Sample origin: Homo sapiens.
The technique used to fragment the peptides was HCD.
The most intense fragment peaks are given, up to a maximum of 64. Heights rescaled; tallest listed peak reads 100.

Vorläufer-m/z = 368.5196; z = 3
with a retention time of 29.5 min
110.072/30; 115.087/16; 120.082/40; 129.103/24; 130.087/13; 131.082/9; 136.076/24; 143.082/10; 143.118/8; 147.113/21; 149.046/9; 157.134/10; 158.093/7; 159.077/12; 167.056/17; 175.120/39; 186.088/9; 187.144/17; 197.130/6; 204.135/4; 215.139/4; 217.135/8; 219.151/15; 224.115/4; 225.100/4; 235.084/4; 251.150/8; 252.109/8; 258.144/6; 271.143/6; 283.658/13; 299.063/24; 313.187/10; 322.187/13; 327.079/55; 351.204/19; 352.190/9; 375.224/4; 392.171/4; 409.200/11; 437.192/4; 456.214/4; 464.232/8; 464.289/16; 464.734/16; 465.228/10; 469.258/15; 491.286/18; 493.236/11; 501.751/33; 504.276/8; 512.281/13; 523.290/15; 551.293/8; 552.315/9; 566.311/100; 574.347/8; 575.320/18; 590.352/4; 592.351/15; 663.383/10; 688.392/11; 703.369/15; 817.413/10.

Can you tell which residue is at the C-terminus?
Arginine (R).

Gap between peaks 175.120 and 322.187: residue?
The spacing of 147.067 matches phenylalanine (F), whose residue mass is 147.068.

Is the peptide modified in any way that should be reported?
No, none.

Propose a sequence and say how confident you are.
TGQNHPFFR
Confidence in the match: very strong

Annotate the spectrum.
- 110.072: H immonium
- 120.082: F immonium
- 131.082: a2+
- 158.093: y1-NH3+
- 159.077: b2+
- 175.120: y1+
- 186.088: internal-GQ
- 224.115: internal-NH-CO
- 252.109: internal-NH
- 283.658: y4++
- 322.187: y2+
- 352.190: y5++
- 437.192: internal-GQNH
- 456.214: b8-H2O++
- 469.258: y3+
- 493.236: y8-NH3++
- 501.751: y8++
- 566.311: y4+
- 703.369: y5+
- 817.413: y6+